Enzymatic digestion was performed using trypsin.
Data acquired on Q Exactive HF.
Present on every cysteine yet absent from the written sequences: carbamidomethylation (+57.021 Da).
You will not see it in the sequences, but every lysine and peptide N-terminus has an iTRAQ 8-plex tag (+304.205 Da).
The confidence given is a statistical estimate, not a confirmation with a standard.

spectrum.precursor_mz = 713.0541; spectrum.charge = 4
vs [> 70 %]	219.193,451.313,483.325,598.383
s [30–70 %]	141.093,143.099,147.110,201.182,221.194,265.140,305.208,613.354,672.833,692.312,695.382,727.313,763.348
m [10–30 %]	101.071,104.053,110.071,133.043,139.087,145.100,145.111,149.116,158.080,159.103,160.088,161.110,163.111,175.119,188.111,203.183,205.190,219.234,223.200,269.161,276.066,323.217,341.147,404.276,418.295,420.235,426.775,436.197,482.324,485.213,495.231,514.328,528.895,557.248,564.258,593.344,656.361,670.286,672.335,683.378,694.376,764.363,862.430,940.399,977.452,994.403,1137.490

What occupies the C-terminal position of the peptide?
R (arginine).

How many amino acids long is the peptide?
Number of residues: 20.

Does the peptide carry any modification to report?
No modification to report.

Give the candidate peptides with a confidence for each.
- DHVHCCPENMQCDVAQQTCR, 99%

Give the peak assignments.
101.071 -> immonium Q | 104.053 -> immonium M | 110.071 -> immonium H | 133.043 -> immonium C(cam) | 175.119 -> y1+ | 341.147 -> int PEN | 420.235 -> b1+ | 436.197 -> y3+ | 485.213 -> b9+++ | 528.895 -> b10+++ | 557.248 -> b6++ | 564.258 -> y4+ | 656.361 -> b3+ | 670.286 -> b8++ | 692.312 -> y5+ | 727.313 -> b9++ | 763.348 -> y6+ | 862.430 -> y7+ | 977.452 -> y8+ | 994.403 -> b13++ | 1137.490 -> y9+